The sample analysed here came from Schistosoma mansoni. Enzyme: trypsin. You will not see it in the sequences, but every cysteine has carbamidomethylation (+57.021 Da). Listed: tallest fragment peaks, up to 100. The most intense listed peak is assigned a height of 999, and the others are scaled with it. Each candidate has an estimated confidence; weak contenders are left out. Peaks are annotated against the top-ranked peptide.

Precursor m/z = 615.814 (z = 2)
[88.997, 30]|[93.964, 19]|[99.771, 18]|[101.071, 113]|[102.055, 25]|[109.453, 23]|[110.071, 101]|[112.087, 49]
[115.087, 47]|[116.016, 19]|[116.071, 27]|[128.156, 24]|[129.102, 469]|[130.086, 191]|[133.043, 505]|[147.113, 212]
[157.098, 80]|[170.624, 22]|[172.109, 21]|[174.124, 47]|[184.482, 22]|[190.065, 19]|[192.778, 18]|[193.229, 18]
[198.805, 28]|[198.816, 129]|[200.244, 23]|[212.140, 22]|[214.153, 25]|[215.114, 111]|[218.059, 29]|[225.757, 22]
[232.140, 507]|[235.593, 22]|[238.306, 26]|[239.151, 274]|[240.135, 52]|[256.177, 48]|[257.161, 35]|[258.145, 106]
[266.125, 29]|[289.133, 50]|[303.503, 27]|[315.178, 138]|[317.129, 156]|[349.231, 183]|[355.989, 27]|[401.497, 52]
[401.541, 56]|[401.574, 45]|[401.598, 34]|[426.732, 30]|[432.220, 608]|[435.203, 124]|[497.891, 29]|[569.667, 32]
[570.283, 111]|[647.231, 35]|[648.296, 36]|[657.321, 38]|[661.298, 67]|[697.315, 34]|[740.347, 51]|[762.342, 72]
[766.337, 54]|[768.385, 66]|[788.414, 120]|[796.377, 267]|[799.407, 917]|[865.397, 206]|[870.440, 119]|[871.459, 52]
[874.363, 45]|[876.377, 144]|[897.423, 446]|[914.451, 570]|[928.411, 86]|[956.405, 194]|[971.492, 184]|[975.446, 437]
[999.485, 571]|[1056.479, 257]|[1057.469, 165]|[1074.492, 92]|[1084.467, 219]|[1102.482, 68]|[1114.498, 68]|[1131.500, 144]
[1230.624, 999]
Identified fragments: y2 +GR 232.140, y4 +AE 432.220, y6 +TD 648.296, y7 +N 762.342, y8 +N 876.377, y9 +V 975.446, b2 +VR 256.177, b7 799.407, b8 +A 870.440, b9 +E 999.485, y2-NH3 215.114, b2-NH3 239.151, a9 971.492, precursor 1230.624, imm(E) 102.055, imm(R-NH3) 112.087
Proposed peptide: VRVNNTDAEGR
How sure: high
Runners-up: none found
PTMs: none; Elemental formula: C48H83N19O19; Matched intensity: 42%; Backbone bonds with an ion: 7 of 10; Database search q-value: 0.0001; Precursor neutral mass: 1229.613 Da